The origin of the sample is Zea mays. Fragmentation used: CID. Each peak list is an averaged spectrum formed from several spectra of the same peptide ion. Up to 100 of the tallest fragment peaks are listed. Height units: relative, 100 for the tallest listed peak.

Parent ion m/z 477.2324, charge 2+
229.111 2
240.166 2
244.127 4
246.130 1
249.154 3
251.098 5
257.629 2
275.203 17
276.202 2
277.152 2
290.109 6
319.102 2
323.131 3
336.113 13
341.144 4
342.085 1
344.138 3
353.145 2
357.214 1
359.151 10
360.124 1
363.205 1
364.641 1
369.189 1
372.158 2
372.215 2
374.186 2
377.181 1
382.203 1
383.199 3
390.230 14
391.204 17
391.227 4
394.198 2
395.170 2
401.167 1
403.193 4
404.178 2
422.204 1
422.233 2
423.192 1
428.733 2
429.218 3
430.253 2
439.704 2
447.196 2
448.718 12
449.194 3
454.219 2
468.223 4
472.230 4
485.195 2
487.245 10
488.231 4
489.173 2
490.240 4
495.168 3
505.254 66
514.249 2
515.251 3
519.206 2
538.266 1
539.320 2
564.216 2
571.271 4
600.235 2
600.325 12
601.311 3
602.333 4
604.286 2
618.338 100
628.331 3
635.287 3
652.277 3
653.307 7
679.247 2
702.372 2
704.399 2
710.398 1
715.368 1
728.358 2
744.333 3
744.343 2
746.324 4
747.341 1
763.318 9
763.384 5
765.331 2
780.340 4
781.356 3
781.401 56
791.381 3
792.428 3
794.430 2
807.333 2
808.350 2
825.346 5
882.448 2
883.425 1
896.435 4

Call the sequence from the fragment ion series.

The precursor's neutral mass is 952.450 Da, given m/z 477.2324 and charge 2+.

y series (read from the C-terminus; start 19.018, water plus a proton):
y2 275.203: +256.185 = a mass that would fit K + K
y3 390.230: +115.027 = D
y4 505.254: +115.024 = D
y5 618.338: +113.084 = L/I
y6 781.401: +163.063 = Y
y7 896.435: +115.034 = D
Taking the last y ion from MH+ leaves 57.02 = G

In the b series, reading runs from the N-terminus and begins at a proton (1.007):
b? 336.113: +335.106 = an open gap
b? 449.194: +113.081 = L/I
b? 564.216: +115.022 = D
b? 679.247: +115.031 = D
b? 807.333: +128.086 = K
End of the b ladder to MH+ - H2O: 128.11 = K

Record: peptide GDYLDDKK, matched; mass 952.450 Da, calculated. The steps do not tell L from I, so the letters chosen there are not shown by the ladders.

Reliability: 99%
Identified fragments:
229.111,int. LD
244.127,y4-H2O++
249.154,int. YL-CO
275.203,y2
276.202,y2 13C
277.152,int. YL
336.113,b3
344.138,int. LDD
359.151,int. DDK
372.215,y3-H2O
382.203,y6-H2O++
390.230,y3
391.204,y6++
391.227,y3 13C
395.170,b7-H2O++
404.178,b7++
439.704,y7-H2O++
448.718,y7++
449.194,b4
468.223,p-H2O++
472.230,int. LDDK
487.245,y4-H2O
488.231,y4-NH3
505.254,y4
564.216,b5
600.325,y5-H2O
601.311,y5-NH3
618.338,y5
679.247,b6
763.384,y6-H2O
781.401,y6
807.333,b7
896.435,y7